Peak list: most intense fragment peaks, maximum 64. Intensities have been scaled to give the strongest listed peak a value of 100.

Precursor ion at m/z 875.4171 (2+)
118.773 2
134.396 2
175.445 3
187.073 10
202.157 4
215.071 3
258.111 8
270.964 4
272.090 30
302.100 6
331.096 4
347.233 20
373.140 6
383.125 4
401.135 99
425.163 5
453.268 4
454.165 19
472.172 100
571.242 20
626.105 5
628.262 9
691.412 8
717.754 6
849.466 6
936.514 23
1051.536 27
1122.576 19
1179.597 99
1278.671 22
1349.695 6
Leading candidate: [+42.0106]-GDGEAVGADSGTSSAVSLK, 0.99
Calculated monoisotopic mass: 1748.8065 Da | Precursor error: +7.5 ppm | Intensity explained: 92% | Protein: SUN domain-containing protein 1 (SUN1, O94901)
Assignments: b5 = 472.17 | b4 = 401.14 | y13 = 1179.60 | b3 = 272.09 | y11 = 1051.54 | y10 = 936.51 | y14 = 1278.67 | b6 = 571.24 | y3 = 347.23 | b5-H2O = 454.17 | y12 = 1122.58 | a2 = 187.07 | b7 = 628.26 | y7 = 691.41 | int(GEA) = 258.11 | y15 = 1349.70 | a4 = 373.14 | int(DGE) = 302.10 | b4-H2O = 383.13 | b2 = 215.07

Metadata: Sample: Homo sapiens. Tandem mass spectra were obtained by HCD.